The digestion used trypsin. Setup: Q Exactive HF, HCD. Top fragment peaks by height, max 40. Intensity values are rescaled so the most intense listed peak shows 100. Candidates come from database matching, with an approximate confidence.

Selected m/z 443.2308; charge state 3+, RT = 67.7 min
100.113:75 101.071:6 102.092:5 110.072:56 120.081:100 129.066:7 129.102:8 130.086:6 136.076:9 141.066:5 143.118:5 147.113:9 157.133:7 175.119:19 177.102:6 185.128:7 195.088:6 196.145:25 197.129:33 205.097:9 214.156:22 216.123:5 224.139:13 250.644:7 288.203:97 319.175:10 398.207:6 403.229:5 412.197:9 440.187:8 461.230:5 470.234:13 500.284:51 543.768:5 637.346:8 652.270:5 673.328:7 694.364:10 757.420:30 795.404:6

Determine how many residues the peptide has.
12 amino acid residues.

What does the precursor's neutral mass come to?
The calculation (m/z − 1.00728) × 3 returns 1326.671 Da.

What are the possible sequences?
QLFGSTGHPDLR, 0.99

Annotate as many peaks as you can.
175.119 is y1+ | 288.203 is y2+ | 403.229 is y3+ | 500.284 is y4+ | 250.644 is y4++ | 637.346 is y5+ | 319.175 is y5++ | 694.364 is y6+ | 795.404 is y7+ | 398.207 is y7++ | 470.234 is y9++ | 543.768 is y10++ | 461.230 is y9-H2O++ | 224.139 is b2-H2O+ | 673.328 is b7-H2O+ | 101.071 is a1+ | 214.156 is a2+ | 177.102 is int(FG-CO) | 195.088 is int(GH) | 205.097 is int(FG) | 110.072 is imm(H) | 120.081 is imm(F)

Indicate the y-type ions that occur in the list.
y1, y2, y3, y4, y5, y6, y7, y9 and y10.

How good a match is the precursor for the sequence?
Calculation gives m/z 443.2300, hence an error of +1.9 ppm.